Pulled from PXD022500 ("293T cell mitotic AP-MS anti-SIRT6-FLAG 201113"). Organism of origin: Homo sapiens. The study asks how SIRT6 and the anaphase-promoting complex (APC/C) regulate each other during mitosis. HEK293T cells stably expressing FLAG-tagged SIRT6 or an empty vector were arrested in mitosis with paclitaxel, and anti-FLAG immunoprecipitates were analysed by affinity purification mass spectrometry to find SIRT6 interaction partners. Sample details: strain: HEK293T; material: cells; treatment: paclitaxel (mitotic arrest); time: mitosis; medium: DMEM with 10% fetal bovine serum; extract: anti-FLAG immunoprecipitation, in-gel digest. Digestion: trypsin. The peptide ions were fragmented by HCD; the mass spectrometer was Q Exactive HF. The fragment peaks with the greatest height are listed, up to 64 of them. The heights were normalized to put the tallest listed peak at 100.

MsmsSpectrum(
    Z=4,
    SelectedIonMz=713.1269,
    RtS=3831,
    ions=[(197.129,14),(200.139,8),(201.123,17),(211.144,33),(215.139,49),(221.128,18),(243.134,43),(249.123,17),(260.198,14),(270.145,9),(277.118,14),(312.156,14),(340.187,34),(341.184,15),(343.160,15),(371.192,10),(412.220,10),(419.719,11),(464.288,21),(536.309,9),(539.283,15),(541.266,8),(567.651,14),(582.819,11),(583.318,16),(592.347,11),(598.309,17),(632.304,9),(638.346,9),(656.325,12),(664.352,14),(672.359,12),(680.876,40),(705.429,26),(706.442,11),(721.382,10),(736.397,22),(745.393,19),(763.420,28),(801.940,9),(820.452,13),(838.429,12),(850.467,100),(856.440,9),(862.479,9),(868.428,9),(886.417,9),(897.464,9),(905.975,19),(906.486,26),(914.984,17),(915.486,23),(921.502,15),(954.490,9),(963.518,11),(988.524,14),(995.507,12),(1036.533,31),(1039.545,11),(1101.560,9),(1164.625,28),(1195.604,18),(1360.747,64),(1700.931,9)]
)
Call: LESLSAATTFEPLEPVKDTDIQGFLK, very strong
PTMs: none; Elemental formula: C129H205N29O43; Theoretical neutral mass: 2848.4746 Da; Mass error: +1.4 ppm; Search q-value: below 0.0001; From protein: Nuclear pore complex protein Nup93 (NUP93, Q8N1F7); Organism: Homo sapiens; Neutral mass: 2848.478 Da
Matched peaks: 260.198 = y2 | 464.288 = y4 | 592.347 = y5 | 705.429 = y6 | 820.452 = y7 | 921.502 = y8 | 1036.533 = y9 | 1164.625 = y10 | 582.819 = y10^2 | 1360.747 = y12 | 680.876 = y12^2 | 745.393 = y13^2 | 801.940 = y14^2 | 850.467 = y15^2 | 914.984 = y16^2 | 988.524 = y17^2 | 243.134 = b2 | 672.359 = b7 | 736.397 = y13-18^2 | 905.975 = y16-18^2 | 906.486 = y16-17^2 | 1195.604 = y22-17^2 | 312.156 = b3-18 | 856.440 = b9-18 | 215.139 = a2 | 197.129 = internal-PV | 201.123 = internal-SL | 211.144 = internal-PL | 221.128 = internal-TF-28 | 249.123 = internal-TF | 277.118 = internal-FE | 340.187 = internal-EPL | 536.309 = internal-PLEPV | 656.325 = internal-PVKDTD | 583.318 = y10^2 13C | 915.486 = y16^2 13C